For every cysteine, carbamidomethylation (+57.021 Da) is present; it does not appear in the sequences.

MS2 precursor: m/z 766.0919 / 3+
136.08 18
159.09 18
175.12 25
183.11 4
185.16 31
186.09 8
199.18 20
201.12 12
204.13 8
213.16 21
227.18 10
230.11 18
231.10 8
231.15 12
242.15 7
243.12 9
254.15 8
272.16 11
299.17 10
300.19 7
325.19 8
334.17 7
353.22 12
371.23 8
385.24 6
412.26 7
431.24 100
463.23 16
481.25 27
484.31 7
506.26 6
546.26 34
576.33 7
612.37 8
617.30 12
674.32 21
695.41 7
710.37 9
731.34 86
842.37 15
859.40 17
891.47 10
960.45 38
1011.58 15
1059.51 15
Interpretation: VLSALQTIQGLLVTQGGAN(+0.98)GQAR
Posterior probability: 99%
Mods: deamidation on N19 | Intensity explained: 79% | Cleavages seen: 15 of 22 | Protein match: Angiotensinogen (AGT, F6W4R2) | Position in protein: 195-217 | Observed mass: 2295.254 Da
What each peak is:
431.24,y4+
731.34,y8+
960.45,y10+
546.26,y5+
185.16,a2+
175.12,y1+
674.32,y7+
213.16,b2+
199.18,internal-LL-CO
230.11,internal-QT
859.40,y9+
1059.51,y11+
1011.58,b10+
842.37,y9-NH3+
201.12,internal-LS
353.22,b4-H2O+
617.30,y6+
272.16,internal-LSA
227.18,internal-LL
299.17,internal-IQG
371.23,b4+
612.37,b6+
254.15,internal-LSA-H2O
186.09,internal-QG
300.19,b3+
695.41,b7-H2O+
484.31,b5+
242.15,internal-LQ
412.26,internal-IQGL
385.24,internal-LSAL
183.11,internal-LS-H2O

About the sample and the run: The sample is from Equus caballus. Sample conditions: material: synovial fluid; health: osteochondrosis; extract: ProteoMiner low-abundance protein enrichment, on-bead tryptic digest. The proteins had been digested by trypsin. Mass spectrometer used: Q Exactive.